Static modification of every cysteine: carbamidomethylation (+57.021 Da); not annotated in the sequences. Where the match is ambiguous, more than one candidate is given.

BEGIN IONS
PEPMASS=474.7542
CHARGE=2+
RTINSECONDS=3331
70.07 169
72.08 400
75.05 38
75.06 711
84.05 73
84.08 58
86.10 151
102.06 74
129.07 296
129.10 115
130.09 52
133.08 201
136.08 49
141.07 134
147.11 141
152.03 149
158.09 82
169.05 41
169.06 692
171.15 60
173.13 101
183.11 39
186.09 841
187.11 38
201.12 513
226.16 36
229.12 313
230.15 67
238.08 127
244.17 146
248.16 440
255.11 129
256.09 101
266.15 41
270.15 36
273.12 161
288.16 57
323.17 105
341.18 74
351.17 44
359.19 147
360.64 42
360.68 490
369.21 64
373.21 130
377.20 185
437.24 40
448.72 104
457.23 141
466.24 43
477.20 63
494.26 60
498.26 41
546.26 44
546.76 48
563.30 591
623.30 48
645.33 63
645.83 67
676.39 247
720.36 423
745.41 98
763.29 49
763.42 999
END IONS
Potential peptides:
* GQSLSVETK	0.99
Precursor mass error: +1.6 ppm
Bonds covered: 6 of 8
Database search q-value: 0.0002
Protein match: RNA polymerase-associated protein CTR9 (CTR9, P89105)
Protein's organism: Saccharomyces cerevisiae
Labelled peaks: 72.08 immonium V, 84.05 immonium E-18, 84.08 immonium K-17, 86.10 immonium L/I, 102.06 immonium E, 129.10 y1-18, 130.09 y1-17, 147.11 y1, 158.09 a2, 169.06 b2-17, 173.13 internal-SL-28, 183.11 internal-SL-18, 186.09 b2, 187.11 internal-SV, 201.12 internal-SL, 229.12 internal-VE, 230.15 y2-18, 248.16 y2, 255.11 b3-18, 256.09 b3-17, 270.15 internal-SLS-18, 273.12 b3, 288.16 internal-SLS, 359.19 y3-18, 373.21 y7-18^2+, 377.20 y3, 437.24 y8-18^2+, 466.24 precursor-17^2+, 563.30 y5, 676.39 y6, 745.41 y7-18, 763.42 y7

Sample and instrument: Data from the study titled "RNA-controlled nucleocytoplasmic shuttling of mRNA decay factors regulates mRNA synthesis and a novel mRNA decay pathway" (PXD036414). The material is from Saccharomyces cerevisiae. Digestion was done with trypsin. The fragmentation method was HCD, and the measurements were made on Q Exactive.